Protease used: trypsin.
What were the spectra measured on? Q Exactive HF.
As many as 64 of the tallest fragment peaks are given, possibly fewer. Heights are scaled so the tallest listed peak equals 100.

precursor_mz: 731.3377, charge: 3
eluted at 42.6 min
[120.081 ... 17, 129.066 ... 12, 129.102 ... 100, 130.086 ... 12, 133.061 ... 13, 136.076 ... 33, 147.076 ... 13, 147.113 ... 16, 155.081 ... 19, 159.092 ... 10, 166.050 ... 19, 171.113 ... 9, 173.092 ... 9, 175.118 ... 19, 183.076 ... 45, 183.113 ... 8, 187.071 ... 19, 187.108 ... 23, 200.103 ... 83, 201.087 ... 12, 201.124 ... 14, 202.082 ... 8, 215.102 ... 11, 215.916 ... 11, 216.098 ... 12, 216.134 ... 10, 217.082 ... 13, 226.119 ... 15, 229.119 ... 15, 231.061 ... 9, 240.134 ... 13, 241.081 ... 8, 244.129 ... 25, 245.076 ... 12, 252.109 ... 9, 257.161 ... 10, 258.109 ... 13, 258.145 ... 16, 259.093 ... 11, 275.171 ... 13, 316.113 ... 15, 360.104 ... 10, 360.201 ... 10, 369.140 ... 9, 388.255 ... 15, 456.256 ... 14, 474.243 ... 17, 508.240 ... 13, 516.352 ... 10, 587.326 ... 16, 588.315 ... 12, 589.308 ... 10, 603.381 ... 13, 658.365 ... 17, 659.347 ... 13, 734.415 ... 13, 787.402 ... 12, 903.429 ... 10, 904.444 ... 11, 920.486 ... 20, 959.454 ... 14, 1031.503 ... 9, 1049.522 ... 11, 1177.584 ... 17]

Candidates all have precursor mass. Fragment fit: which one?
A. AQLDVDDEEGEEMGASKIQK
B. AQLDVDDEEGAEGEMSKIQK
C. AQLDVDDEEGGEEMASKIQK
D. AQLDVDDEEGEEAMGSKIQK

Answer B: AQLDVDDEEGAEGEMSKIQK.

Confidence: 0.99
Peak annotations: 147.113 [y1], 275.171 [y2], 388.255 [y3], 516.352 [y4], 603.381 [y5], 734.415 [y6], 920.486 [y8], 1049.522 [y9], 1177.584 [y11], 200.103 [b2], 129.102 [y1-H2O], 130.086 [y1-NH3], 257.161 [y2-H2O], 258.145 [y2-NH3], 183.076 [b2-NH3], 258.109 [EGA internal], 316.113 [EEG internal], 360.104 [DDE internal]